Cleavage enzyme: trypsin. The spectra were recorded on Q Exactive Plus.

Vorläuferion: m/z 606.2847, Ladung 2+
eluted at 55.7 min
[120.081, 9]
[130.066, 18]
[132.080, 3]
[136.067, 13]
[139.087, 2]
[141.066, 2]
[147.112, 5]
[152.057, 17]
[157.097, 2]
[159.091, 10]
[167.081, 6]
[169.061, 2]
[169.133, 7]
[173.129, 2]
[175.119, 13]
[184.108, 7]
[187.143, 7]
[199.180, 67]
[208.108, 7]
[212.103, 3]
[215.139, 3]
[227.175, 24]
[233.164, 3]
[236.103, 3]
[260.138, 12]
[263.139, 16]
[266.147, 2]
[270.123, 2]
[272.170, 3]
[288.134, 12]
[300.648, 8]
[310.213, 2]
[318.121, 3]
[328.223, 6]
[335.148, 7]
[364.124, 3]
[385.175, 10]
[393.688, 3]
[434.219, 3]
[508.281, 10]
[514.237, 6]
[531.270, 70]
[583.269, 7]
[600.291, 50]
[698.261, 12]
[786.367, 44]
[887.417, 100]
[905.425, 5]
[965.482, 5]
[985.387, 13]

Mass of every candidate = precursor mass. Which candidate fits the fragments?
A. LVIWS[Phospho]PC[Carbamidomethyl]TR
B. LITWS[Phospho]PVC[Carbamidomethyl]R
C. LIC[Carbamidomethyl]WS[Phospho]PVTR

B, sequence LITWS[Phospho]PVC[Carbamidomethyl]R. Matched b and y ions by option: 1 for A, 8 for B and 3 for C.

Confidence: secure, 99%
Fragment assignments: 175.12 y1, 335.15 y2, 434.22 y3, 531.27 y4, 698.26 y5, 985.39 y7, 227.18 b2, 328.22 b3, 318.12 y2-NH3, 514.24 y4-NH3, 600.29 y5-H3PO4, 300.65 y5-H3PO4 2+, 786.37 y6-H3PO4, 393.69 y6-H3PO4 2+, 887.42 y7-H3PO4, 310.21 b3-H2O, 199.18 a2, 187.14 internal IT-CO, 215.14 internal IT, 260.14 internal TW-CO, 270.12 internal TW-H2O, 288.13 internal TW, 364.12 internal S[Phospho]PV, 159.09 Imm-W